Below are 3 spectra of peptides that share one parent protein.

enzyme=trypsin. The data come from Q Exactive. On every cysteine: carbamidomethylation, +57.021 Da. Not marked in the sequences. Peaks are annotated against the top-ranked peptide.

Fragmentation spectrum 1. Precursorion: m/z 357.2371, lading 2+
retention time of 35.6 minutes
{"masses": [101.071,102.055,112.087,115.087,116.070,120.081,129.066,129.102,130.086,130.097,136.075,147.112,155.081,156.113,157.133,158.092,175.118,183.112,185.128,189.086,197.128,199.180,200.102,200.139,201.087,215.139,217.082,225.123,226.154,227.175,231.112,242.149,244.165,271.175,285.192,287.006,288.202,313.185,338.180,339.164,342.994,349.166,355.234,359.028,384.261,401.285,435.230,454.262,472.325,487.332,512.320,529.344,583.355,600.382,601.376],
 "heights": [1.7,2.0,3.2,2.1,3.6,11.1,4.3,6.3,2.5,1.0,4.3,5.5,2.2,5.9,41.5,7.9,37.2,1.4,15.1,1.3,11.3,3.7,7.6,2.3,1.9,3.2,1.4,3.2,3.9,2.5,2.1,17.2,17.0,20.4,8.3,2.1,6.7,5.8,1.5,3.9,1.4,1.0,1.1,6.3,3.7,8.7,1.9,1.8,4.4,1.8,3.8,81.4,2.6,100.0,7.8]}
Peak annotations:
* 175.118 = y_1
* 288.202 = y_2
* 401.285 = y_3
* 472.325 = y_4
* 529.344 = y_5
* 600.382 = y_6
* 185.128 = b_2
* 242.149 = b_3
* 313.185 = b_4
* 158.092 = y_1-NH3
* 271.175 = y_2-NH3
* 384.261 = y_3-NH3
* 512.320 = y_5-NH3
* 583.355 = y_6-NH3
* 157.133 = a_2
* 285.192 = a_4
* 101.071 = AG-CO internal
* 129.066 = AG internal
* 199.180 = IL-CO internal
* 200.102 = AGA internal
* 227.175 = IL internal
* 355.234 = GAIL internal
* 112.087 = R-NH3 immonium
Putative IDs:
* IAGAILR (almost certain, 99%)

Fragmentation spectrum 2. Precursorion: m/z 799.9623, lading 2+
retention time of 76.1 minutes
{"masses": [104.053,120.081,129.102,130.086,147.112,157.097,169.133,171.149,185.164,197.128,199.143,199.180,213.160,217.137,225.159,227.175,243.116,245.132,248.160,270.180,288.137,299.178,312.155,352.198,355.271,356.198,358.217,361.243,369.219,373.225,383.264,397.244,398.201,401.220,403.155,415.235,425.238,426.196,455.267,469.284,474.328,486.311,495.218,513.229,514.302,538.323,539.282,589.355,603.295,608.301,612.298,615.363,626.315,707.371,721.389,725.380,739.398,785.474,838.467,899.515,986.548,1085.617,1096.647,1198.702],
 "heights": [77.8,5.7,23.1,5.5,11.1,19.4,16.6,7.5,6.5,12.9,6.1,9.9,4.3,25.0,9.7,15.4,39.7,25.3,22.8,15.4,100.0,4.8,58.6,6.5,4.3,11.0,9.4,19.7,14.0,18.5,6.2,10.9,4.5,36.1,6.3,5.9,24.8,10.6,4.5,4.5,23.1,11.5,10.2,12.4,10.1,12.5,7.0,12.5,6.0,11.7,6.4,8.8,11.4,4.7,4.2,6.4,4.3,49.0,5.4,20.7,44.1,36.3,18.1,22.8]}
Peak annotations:
* 147.112 = y_1
* 248.160 = y_2
* 361.243 = y_3
* 474.328 = y_4
* 589.355 = y_5
* 785.474 = y_7
* 899.515 = y_8
* 986.548 = y_9
* 1085.617 = y_10
* 1198.702 = y_11
* 157.097 = b_2
* 288.137 = b_3
* 401.220 = b_4
* 514.302 = b_5
* 130.086 = y_1-NH3
* 129.102 = a_2
* 373.225 = a_4
* 486.311 = a_5
* 169.133 = PV-CO internal
* 185.164 = LV-CO internal
* 197.128 = PV internal
* 199.180 = LL-CO internal
* 213.160 = LV internal
* 217.137 = ML-CO internal
* 227.175 = LL internal
* 245.132 = ML internal
* 312.155 = PVD internal
* 358.217 = MLL internal
* 398.201 = VSNP internal
* 425.238 = PVDI internal
* 426.196 = NPVD internal
* 538.323 = PVDIL internal
* 104.053 = M immonium
Putative IDs:
* GVMLLVSNPVDILTK (almost certain, 99%)

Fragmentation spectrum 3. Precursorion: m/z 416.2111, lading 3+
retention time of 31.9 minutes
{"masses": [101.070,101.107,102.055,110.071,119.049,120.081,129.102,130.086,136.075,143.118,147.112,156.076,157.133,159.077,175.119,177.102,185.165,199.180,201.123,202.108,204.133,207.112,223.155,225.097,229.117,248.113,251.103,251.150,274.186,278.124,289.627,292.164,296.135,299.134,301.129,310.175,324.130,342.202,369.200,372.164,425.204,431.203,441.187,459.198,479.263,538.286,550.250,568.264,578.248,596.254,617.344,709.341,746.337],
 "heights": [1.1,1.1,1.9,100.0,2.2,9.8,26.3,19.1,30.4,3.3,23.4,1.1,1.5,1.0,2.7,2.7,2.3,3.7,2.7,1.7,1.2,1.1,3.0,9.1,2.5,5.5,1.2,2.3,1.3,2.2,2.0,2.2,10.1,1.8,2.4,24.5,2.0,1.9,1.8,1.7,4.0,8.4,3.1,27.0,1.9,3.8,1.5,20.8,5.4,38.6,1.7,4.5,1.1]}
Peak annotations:
* 147.112 = y_1
* 310.175 = y_2
* 425.204 = y_3
* 538.286 = y_4
* 225.097 = b_2
* 296.135 = b_3
* 459.198 = b_4
* 596.254 = b_5
* 709.341 = b_6
* 129.102 = y_1-H2O
* 130.086 = y_1-NH3
* 292.164 = y_2-H2O
* 278.124 = b_3-H2O
* 441.187 = b_4-H2O
* 578.248 = b_5-H2O
* 289.627 = b_5-H2O++
* 431.203 = a_4
* 568.264 = a_5
* 159.077 = SA internal
* 201.123 = ID-CO internal
* 223.155 = HI-CO internal
* 229.117 = ID internal
* 251.150 = HI internal
* 301.129 = YH internal
* 342.202 = IID internal
* 372.164 = AYH internal
* 479.263 = HIID internal
* 101.107 = K immonium
* 110.071 = H immonium
* 136.075 = Y immonium
Putative IDs:
* HSAYHIIDYK (almost certain, 99%)

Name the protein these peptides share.
L-lactate dehydrogenase (ldh, A0AA87NS88, Treponema medium).

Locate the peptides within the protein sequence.
GVMLLVSNPVDILTK (115-129), HSAYHIIDYK (221-230), IAGAILR (244-250).

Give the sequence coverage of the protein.
Sequence coverage is 10% (32 of 315 residues).